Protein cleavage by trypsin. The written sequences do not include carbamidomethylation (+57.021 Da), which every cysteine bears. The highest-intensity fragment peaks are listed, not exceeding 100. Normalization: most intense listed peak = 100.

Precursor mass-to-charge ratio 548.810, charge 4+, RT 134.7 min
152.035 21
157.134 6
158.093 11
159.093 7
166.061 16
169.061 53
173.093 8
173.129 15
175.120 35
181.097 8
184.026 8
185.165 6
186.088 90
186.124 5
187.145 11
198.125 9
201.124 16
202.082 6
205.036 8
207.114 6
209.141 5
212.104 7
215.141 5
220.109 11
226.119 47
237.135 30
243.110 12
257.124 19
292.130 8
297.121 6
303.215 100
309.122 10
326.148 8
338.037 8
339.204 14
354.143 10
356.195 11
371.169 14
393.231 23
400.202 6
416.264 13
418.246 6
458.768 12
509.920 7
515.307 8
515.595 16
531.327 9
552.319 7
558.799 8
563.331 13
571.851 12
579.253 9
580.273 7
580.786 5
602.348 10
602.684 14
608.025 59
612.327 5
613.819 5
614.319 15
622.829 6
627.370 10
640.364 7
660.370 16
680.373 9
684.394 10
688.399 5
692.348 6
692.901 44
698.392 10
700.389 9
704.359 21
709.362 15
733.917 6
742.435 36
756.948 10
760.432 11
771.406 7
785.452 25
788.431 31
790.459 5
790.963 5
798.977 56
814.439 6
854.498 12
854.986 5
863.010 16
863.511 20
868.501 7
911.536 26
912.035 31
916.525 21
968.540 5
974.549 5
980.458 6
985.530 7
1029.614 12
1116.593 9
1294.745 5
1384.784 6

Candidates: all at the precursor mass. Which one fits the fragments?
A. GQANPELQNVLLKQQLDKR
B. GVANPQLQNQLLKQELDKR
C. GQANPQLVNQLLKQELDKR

Best fit: C
Matched ions (b and y): 11 for A, 14 for B and 22 for C.

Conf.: confident
Labelled peaks: 175.120 is y1, 303.215 is y2, 418.246 is y3, 531.327 is y4, 660.370 is y5, 788.431 is y6, 916.525 is y7, 458.768 is y7^2+, 1029.614 is y8, 515.307 is y8^2+, 571.851 is y9^2+, 1384.784 is y11, 692.901 is y11^2+, 742.435 is y12^2+, 798.977 is y13^2+, 863.010 is y14^2+, 911.536 is y15^2+, 608.025 is y15^3+, 186.088 is b2, 257.124 is b3, 371.169 is b4, 709.362 is b7, 771.406 is y6-NH3, 563.331 is y9-NH3^2+, 627.370 is y10-NH3^2+, 684.394 is y11-NH3^2+, 733.917 is y12-NH3^2+, 790.459 is y13-NH3^2+, 854.498 is y14-NH3^2+, 169.061 is b2-NH3, 354.143 is b4-NH3, 579.253 is b6-NH3, 158.093 is a2, 198.125 is int. PQ-CO, 212.104 is int. NP, 226.119 is int. PQ, 243.110 is int. NQ, 339.204 is int. PQL, 356.195 is int. NQL, 552.319 is int. PQLVN, 680.373 is int. PQLVNQ, 790.963 is y13-NH3^2+ 13C, 863.511 is y14^2+ 13C, 912.035 is y15^2+ 13C